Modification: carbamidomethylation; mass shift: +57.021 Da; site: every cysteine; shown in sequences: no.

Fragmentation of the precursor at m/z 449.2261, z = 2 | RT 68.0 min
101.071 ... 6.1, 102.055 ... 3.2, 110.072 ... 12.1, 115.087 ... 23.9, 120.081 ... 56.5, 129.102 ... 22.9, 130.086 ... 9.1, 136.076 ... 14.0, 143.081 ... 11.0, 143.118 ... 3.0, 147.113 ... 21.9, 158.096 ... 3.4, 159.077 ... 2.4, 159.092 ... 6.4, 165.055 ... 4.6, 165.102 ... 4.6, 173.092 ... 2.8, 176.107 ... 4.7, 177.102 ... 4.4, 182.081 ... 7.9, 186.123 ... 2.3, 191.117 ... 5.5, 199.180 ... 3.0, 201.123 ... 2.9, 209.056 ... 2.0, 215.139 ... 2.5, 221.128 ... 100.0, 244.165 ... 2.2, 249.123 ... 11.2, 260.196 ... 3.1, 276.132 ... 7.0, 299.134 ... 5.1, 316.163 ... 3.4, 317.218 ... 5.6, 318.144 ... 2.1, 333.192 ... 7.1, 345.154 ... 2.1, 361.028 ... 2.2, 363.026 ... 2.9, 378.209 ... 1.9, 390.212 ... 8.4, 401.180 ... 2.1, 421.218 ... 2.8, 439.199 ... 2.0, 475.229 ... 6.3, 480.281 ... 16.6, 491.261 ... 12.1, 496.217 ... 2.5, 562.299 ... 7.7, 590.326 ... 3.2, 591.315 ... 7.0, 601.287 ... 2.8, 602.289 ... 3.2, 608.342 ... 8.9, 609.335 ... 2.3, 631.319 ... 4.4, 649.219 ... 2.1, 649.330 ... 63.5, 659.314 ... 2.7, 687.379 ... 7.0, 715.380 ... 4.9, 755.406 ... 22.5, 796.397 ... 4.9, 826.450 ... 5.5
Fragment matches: 221.128 a2+; 649.330 y6+; 120.081 F immonium; 129.102 y1-H2O+; 147.113 y1+; 491.261 y4+; 249.123 b2+; 130.086 y1-NH3+; 390.212 y3+; 562.299 y5+; 333.192 y2+; 159.092 W immonium; 796.397 y7+; 631.319 y6-H2O+; 316.163 y2-NH3+; 173.092 int(AT); 159.077 int(SA); 318.144 b3-H2O+; 345.154 int(TGW)
Likeliest peptide: TFSATGWK [99%]
Modifications: none
Molecular formula: C42H60N10O12
Mass error: -1.7 ppm
Backbone bonds with an ion: 7 of 7
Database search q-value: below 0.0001
Species: Homo sapiens
Observed mass: 896.438 Da

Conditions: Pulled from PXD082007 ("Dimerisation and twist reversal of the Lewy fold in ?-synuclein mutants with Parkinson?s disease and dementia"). The sample was prepared from Homo sapiens. Conditions of this sample: material: brain; extract: sarkosyl-insoluble fraction; clinical group: Parkinson's disease; method: label-free LC-MS/MS, Q Exactive Plus. The peptides result from digestion with trypsin. These are HCD spectra.